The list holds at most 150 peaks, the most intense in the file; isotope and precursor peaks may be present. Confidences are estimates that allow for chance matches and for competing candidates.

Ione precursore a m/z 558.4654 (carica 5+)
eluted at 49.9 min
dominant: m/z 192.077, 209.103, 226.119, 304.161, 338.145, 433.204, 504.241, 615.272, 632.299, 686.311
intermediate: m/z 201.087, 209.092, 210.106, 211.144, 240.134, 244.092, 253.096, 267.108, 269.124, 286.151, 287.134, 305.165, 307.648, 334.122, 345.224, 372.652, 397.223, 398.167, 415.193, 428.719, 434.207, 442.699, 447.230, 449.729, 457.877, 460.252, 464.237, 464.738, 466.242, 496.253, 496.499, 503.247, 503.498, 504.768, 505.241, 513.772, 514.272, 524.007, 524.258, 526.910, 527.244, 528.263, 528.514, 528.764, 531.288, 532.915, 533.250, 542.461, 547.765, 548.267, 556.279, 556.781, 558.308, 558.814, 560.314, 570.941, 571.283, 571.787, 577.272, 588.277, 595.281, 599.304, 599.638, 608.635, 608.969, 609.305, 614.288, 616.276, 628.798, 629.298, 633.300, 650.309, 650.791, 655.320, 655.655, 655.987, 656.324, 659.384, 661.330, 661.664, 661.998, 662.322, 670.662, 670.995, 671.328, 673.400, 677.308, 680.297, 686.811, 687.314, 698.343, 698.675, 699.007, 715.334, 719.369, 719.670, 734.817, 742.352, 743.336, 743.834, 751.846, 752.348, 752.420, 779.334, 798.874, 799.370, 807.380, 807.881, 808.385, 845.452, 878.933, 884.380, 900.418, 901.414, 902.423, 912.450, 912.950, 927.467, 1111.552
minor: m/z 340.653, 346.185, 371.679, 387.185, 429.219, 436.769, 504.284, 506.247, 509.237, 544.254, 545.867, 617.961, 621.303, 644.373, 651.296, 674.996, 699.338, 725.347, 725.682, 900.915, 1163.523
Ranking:
1. AHEKEFGKVDDDNKPIWM[+15.9949]QAEER (99%)
Chemical formula: C120H182N34O41S; Calculated mass: 2787.2922 Da; Mass error: -0.6 ppm; Share of listed intensity explained: 63%; Backbone bonds with an ion: 21 of 22; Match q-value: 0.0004; Source protein: Kinesin light chain (P46825); Protein positions: 418-440; Precursor neutral mass: 2787.291 Da; Order not fixed by the main ion series: E22-R23
What each peak is: y3 433.20; b2 209.10; y4 504.24; y2 304.16; y5 632.30; y5-NH3 615.27; b3 338.15; b12++ 686.31; b10++ 571.28; y5 iso1 633.30; b8++ 464.24; b9++ 513.77; y4 iso1 505.24; y3-H2O 415.19; b16+++ iso1 608.97; internal PI 211.14; y5-NH3 iso1 616.28; y3 iso1 434.21; b16+++ 608.64; b13++ 743.34; b17+++ iso1 671.00; y5-H2O 614.29; b12++ iso1 686.81; b11++ 628.80; b14++ 807.38; y7-CH4SO 901.41; y9-CH4SO++ 556.28; b8++ iso1 464.74; y5-H2O++ 307.65; b14++ iso1 807.88; y6-CH4SO 715.33; b7 799.37; b5-H2O 577.27; y6 779.33; b5 595.28; b2 iso1 210.11; b11++ iso1 629.30; y9-CH4SO++ iso1 556.78; b6 742.35; b13++ iso1 743.83; b17+++ 670.66; b17+++ iso2 671.33; b10++ iso1 571.79; y2 iso1 305.17; b13-NH3++ 734.82; y2-NH3 287.13; b9++ iso1 514.27; b4 466.24; b14++ iso2 808.39; b12-H2O++ 677.31; b16+++ iso2 609.31; y9++ 588.28; b14-NH3++ 798.87; b16++ 912.45; b8 927.47; internal PIW 397.22; internal HE 267.11; b15+++ 570.94; b18+++ 719.67; internal WM[+15.9949] 334.12; y7-CH4SO iso1 902.42; internal AE 201.09; y9-CH4SO 1111.55; b16++ iso1 912.95; b12++ iso2 687.31; y2-H2O 286.15; b9-H2O++ 504.77; b12+++ 457.88; internal EKE 387.19; y4 iso2 506.25; y22^5 544.25; b6++ 371.68

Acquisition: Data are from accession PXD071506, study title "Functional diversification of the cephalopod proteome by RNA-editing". The study's record names Homo sapiens and Doryteuthis pealeii. Digestion protease: trypsin. Which instrument and fragmentation? Orbitrap Exploris 480 and HCD.